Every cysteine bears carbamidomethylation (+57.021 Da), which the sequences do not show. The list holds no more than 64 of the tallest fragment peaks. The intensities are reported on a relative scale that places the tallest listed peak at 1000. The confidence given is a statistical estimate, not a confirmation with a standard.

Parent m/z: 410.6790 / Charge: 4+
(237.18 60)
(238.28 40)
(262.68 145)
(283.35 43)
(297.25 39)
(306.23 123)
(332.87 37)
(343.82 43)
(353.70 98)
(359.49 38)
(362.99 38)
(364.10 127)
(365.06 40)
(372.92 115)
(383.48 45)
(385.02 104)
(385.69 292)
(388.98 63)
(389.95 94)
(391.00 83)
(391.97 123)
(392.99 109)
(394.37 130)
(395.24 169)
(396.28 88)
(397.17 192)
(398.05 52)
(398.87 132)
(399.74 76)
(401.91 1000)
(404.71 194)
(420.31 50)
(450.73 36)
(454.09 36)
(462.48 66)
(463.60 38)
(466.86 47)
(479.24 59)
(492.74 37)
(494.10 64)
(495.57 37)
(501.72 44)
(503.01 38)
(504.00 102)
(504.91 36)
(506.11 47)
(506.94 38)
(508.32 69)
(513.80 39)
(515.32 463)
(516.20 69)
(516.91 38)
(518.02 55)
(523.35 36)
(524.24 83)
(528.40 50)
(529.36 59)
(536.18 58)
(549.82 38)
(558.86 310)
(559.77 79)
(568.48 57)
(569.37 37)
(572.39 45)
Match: VHTGESPHVCGDCGK
Posterior probability: 0.99
Elemental formula: C65H102N22O24S2
Mass error: -0.6 ppm
Intensity explained: 26%
Bonds covered: 7 of 14
Precursor neutral mass: 1638.687 Da
Explained peaks:
* 237.18 = b2+
* 262.68 = b5++
* 306.23 = b6++
* 364.10 = y3+
* 365.06 = y3+ isotope
* 395.24 = b4+
* 479.24 = y4+
* 515.32 = y9++
* 524.24 = b5+
* 536.18 = y5+
* 558.86 = y10++

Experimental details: Synthetic tryptic peptides representing human proteins were made in pools of about 1,000 peptides and measured by LC-MS/MS. Runs differ by peptide pool and by fragmentation method (HCD, CID, ETD, EThCD), to build a spectral library for deep-learning spectrum prediction. Conditions of this sample: run type: standard; material: synthetic tryptic peptide pool. Instrument = Orbitrap Fusion ETD; fragmentation = CID. Expect fragment mass errors of up to 0.5 m/z. The sample consists of synthetic peptides.